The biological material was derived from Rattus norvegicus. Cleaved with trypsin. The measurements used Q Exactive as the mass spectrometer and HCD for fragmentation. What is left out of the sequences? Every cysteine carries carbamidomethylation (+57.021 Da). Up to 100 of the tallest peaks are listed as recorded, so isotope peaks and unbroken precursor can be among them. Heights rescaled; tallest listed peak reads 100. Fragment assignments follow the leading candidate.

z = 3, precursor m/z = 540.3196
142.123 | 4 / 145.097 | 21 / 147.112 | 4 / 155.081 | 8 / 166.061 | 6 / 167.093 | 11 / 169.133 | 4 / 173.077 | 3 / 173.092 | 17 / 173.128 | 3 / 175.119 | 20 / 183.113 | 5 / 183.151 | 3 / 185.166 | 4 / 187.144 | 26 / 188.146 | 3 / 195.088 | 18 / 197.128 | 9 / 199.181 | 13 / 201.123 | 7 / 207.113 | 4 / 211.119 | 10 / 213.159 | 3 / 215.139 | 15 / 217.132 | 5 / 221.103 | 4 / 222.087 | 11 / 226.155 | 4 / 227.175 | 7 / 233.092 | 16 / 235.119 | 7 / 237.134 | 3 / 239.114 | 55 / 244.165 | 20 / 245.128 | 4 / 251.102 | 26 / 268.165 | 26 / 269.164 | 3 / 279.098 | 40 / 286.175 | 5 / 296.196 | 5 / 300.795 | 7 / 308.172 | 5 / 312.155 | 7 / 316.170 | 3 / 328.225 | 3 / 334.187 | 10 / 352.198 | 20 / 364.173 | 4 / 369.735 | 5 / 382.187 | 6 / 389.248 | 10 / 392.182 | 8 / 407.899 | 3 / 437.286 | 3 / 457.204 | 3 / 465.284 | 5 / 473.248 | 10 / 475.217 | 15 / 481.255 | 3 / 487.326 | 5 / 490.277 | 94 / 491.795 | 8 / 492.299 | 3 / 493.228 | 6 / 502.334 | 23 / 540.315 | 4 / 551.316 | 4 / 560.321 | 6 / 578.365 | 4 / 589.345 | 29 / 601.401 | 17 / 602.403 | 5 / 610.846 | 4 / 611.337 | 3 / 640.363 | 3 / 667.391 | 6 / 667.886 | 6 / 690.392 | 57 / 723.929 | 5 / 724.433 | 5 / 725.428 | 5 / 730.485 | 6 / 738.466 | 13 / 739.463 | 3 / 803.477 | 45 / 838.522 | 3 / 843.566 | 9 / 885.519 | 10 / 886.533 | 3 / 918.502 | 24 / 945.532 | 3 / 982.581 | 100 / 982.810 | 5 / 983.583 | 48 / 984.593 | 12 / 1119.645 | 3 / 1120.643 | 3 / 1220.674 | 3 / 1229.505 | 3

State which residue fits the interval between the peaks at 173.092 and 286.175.
The distance between the peaks is 113.083, which fits the residue mass of leucine or isoleucine (L/I), 113.084.

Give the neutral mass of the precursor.
Computed: 1617.937 Da. Method: (m/z − 1.00728) × 3.

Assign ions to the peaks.
175.119 y1+, 389.248 y3+, 502.334 y4+, 601.401 y5+, 738.466 y6+, 369.735 y6++, 885.519 y7+, 982.581 y8+, 491.795 y8++, 1119.645 y9+, 560.321 y9++, 1220.674 y10+, 610.846 y10++, 667.391 y11++, 723.929 y12++, 173.092 b2+, 286.175 b3+, 551.316 y9-H2O++, 155.081 b2-H2O+, 268.165 b3-H2O+, 145.097 a2+, 540.315 prec+++, 328.225 TLI internal, 334.187 ITH-H2O internal, 352.198 ITH internal, 382.187 HPF internal, 465.284 LITH internal, 481.255 PFHV internal, 492.299 y8++ 13C, 602.403 y5+ 13C, 724.433 y12++ 13C, 739.463 y6+ 13C, 983.583 y8+ 13C, 984.593 y8+ 13C2, 1120.643 y9+ 13C

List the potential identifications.
ATLITHPFHVITLR 99%